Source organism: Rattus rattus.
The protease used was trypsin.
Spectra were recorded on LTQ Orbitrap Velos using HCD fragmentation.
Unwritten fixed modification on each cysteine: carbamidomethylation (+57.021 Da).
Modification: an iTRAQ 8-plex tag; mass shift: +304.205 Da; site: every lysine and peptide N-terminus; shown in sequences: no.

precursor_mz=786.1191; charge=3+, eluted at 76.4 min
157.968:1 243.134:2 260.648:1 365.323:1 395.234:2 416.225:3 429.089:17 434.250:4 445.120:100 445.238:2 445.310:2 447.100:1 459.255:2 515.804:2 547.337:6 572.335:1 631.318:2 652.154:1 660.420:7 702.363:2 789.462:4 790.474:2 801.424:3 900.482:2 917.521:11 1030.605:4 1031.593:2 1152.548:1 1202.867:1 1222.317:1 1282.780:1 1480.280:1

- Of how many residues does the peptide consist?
  A total of 19 residues.

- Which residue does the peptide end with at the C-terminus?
  Arginine, written R.

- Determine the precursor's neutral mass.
  That works out to 2355.335 Da: (m/z − 1.00728) × 3.

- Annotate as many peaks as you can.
  416.225 y4, 631.318 y6, 702.363 y7, 801.424 y8, 900.482 y9, 434.250 b1, 547.337 b2, 660.420 b3, 789.462 b4, 917.521 b5, 1030.605 b6, 790.474 b4 13C, 1031.593 b6 13C

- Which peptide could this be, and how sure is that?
  EILEQLLEAIVVATNPSGR
Chance of being right: 0.99
Alternative assignments: n/a

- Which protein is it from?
  Protein polybromo-1 (rCG_42310, A6KG07, Rattus norvegicus), residues 184 to 202 (shared; other genes: 1).

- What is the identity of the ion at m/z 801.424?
  Identity of m/z 801.424: y8 - the last 8 residues (VATNPSGR), charge 1+.